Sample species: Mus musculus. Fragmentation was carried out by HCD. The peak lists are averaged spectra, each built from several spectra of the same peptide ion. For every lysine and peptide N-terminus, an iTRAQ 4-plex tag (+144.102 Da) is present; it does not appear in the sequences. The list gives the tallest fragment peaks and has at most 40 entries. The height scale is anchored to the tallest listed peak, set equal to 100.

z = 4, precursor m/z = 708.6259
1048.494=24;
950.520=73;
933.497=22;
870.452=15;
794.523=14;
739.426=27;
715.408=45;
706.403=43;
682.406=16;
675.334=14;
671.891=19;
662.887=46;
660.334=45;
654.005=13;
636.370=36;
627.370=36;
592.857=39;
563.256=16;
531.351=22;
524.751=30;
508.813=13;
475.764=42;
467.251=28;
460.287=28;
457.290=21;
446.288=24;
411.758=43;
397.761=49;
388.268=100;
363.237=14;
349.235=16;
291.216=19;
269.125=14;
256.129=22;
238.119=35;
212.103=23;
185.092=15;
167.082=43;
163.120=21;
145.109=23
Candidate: NKPPPPPPASASPSAVPNGPQS[Phospho]PK (almost certain, 99%)
Mods: phosphorylation on S22
Calculated mass: 2830.4744 Da
Matched intensity: 77%
Bonds covered: 12 of 23
Stretches of unproven order: N1-K2, P8-A9, P13-V16, P17-S22
Ions assigned:
1048.494=24 [y8];
950.520=73 [y8-H3PO4];
933.497=22 [none];
870.452=15 [none];
794.523=14 [none];
739.426=27 [y6-H3PO4];
715.408=45 [b12++];
706.403=43 [b12-H2O++];
682.406=16 [y5-H3PO4];
675.334=14 [none];
671.891=19 [b11++];
662.887=46 [b11-H2O++];
660.334=45 [none];
654.005=13 [none];
636.370=36 [b10++];
627.370=36 [b10-H2O++];
592.857=39 [b9++];
563.256=16 [none];
531.351=22 [b2];
524.751=30 [y8++];
508.813=13 [b7++];
475.764=42 [y8-H3PO4++];
467.251=28 [none];
460.287=28 [b6++];
457.290=21 [y3-H3PO4];
446.288=24 [none];
411.758=43 [b5++];
397.761=49 [none];
388.268=100 [y2];
363.237=14 [b4++];
349.235=16 [none];
291.216=19 [y1];
269.125=14 [internal PNG];
256.129=22 [internal PAS];
238.119=35 [internal PAS-H2O];
212.103=23 [internal PN];
185.092=15 [internal SP];
167.082=43 [internal SP-H2O];
163.120=21 [none];
145.109=23 [intact tag]